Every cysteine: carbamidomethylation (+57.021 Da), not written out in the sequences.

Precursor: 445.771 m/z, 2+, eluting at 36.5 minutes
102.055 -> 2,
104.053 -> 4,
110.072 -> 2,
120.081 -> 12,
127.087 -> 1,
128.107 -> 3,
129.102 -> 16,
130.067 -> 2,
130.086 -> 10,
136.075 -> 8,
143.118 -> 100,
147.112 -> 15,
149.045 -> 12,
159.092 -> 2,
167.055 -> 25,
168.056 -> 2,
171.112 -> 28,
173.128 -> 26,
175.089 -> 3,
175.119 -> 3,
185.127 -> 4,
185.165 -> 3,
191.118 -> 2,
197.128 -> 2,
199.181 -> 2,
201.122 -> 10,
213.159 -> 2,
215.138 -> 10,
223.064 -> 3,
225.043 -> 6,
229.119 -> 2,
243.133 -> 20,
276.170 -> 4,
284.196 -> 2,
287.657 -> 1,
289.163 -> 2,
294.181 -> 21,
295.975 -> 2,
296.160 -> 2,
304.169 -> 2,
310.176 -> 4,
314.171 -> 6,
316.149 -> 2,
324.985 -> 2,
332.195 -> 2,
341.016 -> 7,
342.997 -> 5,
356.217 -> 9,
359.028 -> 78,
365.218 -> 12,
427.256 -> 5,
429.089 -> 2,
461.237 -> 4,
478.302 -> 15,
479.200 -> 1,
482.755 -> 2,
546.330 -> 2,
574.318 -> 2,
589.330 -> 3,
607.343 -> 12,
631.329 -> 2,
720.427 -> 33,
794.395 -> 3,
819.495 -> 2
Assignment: AVLELAFK
Confidence in the match: firm, 99%
Share of listed intensity explained: 60%
Organism: Salmo salar
Residues whose order the peaks leave open: none
What each peak is: y(1) at 147.112, y(2) at 294.181, y(3) at 365.218, y(4) at 478.302, y(5) at 607.343, y(6) at 720.427, y(7) at 819.495, b(2) at 171.112, b(3) at 284.196, y(1)-18 at 129.102, y(1)-17 at 130.086, y(2)-18 at 276.170, y(5)-18 at 589.330, a(2) at 143.118, LA internal at 185.127, VL-28 internal at 185.165, VL internal at 213.159, LE-28 internal at 215.138, LE internal at 243.133, ELA-18 internal at 296.160, ELA internal at 314.171, LAF internal at 332.195, LEL internal at 356.217, LELA internal at 427.256, ELAF internal at 461.237, imm. E at 102.055, imm. F at 120.081

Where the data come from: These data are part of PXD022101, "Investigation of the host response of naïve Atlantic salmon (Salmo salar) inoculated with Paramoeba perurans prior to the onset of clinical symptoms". The sample derives from Salmo salar. Conditions of this sample: material: blood serum. Digest: trypsin. Run on Q Exactive, fragmented with HCD.